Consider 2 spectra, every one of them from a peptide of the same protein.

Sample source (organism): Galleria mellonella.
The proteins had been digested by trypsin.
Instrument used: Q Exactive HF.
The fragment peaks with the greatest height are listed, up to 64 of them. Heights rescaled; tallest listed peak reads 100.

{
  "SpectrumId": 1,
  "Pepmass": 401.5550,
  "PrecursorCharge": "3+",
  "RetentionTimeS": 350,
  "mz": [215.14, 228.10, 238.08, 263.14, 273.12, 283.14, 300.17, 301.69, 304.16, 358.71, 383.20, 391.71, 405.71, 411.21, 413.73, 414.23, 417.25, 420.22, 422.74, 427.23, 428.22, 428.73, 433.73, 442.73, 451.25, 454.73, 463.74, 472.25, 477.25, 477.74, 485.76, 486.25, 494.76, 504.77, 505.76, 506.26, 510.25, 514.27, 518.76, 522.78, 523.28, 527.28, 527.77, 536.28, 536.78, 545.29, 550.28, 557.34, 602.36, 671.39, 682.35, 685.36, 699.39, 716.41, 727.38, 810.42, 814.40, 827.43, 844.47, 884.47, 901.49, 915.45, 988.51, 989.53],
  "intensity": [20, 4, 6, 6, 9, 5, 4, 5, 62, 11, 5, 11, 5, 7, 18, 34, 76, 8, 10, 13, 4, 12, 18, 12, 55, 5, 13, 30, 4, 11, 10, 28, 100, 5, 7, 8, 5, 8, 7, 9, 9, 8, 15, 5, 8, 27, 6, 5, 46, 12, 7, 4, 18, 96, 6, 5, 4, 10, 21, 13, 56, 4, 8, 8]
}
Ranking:
1. LTSGQNK[+57.0215]IER, very likely
Fragment matches:
304.16	y2+
417.25	y3+
602.36	y4+
301.69	y4++
716.41	y5+
358.71	y5++
844.47	y6+
422.74	y6++
901.49	y7+
451.25	y7++
988.51	y8+
494.76	y8++
545.29	y9++
215.14	b2+
699.39	y5-NH3+
827.43	y6-NH3+
413.73	y6-H2O++
414.23	y6-NH3++
884.47	y7-NH3+
442.73	y7-NH3++
485.76	y8-H2O++
486.25	y8-NH3++
536.28	y9-H2O++
536.78	y9-NH3++
506.26	b9-NH3++
273.12	internal SGQ
300.17	internal NK[+57.0215]
428.22	internal QNK[+57.0215]

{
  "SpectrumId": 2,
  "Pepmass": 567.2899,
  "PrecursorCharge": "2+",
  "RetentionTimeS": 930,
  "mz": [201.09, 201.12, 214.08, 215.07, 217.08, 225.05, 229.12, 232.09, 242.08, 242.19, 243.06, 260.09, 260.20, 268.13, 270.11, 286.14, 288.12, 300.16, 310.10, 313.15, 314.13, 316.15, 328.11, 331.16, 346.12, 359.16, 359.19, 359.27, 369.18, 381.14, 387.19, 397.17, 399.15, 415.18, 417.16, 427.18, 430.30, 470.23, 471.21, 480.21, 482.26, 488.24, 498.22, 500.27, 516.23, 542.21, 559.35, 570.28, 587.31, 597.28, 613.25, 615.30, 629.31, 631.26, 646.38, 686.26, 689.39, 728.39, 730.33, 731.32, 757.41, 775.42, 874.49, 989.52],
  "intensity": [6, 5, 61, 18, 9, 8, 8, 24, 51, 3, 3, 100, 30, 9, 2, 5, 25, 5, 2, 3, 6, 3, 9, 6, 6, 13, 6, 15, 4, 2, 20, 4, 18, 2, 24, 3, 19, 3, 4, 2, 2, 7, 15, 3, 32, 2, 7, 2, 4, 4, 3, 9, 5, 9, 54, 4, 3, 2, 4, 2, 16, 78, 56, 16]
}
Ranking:
1. [+57.0215]-SDVESEAVIK, very likely
Fragment matches:
260.20	y2+
359.27	y3+
430.30	y4+
559.35	y5+
646.38	y6+
775.42	y7+
874.49	y8+
989.52	y9+
260.09	b2+
359.16	b3+
242.19	y2-H2O+
757.41	y7-H2O+
242.08	b2-H2O+
686.26	b6-H2O+
232.09	a2+
331.16	a3+
201.09	internal EA
201.12	internal VE-CO
217.08	internal ES
229.12	internal VE
270.11	internal SEA-H2O
288.12	internal SEA
300.16	internal EAV
316.15	internal VES
328.11	internal ESE-H2O
346.12	internal ESE
387.19	internal SEAV
417.16	internal ESEA

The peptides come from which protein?
Arylphorin-like (LOC113516215, A0ABM3N0F0).

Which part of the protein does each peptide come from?
SDVESEAVIK (518-527), LTSGQNKIER (560-569).

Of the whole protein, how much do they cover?
The sequence coverage is 20 of 700 residues, equal to 3%.